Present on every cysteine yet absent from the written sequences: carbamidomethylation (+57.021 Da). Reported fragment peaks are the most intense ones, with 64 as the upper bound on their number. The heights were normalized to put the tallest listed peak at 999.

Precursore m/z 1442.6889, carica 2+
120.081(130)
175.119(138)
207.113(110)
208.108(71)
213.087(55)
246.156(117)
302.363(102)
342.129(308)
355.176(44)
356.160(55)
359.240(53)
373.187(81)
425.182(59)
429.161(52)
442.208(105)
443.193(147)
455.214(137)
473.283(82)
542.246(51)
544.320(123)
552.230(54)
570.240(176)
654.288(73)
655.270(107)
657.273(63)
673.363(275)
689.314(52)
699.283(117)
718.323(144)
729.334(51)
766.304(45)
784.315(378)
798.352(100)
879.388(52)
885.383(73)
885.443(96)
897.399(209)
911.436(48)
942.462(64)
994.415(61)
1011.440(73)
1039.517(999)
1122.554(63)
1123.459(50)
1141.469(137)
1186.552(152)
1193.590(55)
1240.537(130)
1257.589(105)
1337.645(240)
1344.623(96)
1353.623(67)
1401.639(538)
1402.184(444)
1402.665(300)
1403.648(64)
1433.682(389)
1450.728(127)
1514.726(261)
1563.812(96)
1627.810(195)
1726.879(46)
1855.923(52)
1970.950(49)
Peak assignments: 120.081 (immonium F); 175.119 (y1); 208.108 (b2-H2O); 213.087 (internal PD); 246.156 (y2); 342.129 (internal PDE); 355.176 (b3-H2O); 356.160 (b3-NH3); 359.240 (y3); 373.187 (b3); 429.161 (internal SPDE); 442.208 (b4-H2O); 443.193 (b4-NH3); 455.214 (internal PDEL); 473.283 (y4); 544.320 (y5); 570.240 (internal PDELD); 654.288 (b6-H2O); 655.270 (b6-NH3); 673.363 (y6); 699.283 (internal PDELDE); 784.315 (b7-NH3); 885.443 (y8); 897.399 (b8-NH3); 942.462 (y9); 1011.440 (b9-H2O); 1039.517 (y10); 1122.554 (y11-CH4SO); 1141.469 (b10-NH3); 1186.552 (y11); 1193.590 (y12-CH4SO); 1240.537 (b11-NH3); 1257.589 (y12); 1337.645 (y14-CH4SO); 1344.623 (y13); 1353.623 (b12-NH3); 1401.639 (y14); 1433.682 (parent-H2O^2); 1450.728 (y15-CH4SO); 1514.726 (y15); 1563.812 (y16-CH4SO); 1726.879 (y17); 1855.923 (y18); 1970.950 (y19)
Top hit: QPFSPDELDEVIIGSAM(ox)PGPDEANIAR (confidence 0.99)
Formula: C124H194N32O45S
Precursor mass error: +1.2 ppm
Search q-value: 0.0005
Observed mass: 2883.363 Da
Residues the ladder does not order: Q1-F3, S4-L8, V11-I12, P20-D21

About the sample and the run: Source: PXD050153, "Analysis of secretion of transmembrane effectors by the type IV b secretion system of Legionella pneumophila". The sample was prepared from Legionella pneumophila. Cleavage enzyme: trypsin. The spectra come from Q Exactive, and fragmentation was by HCD.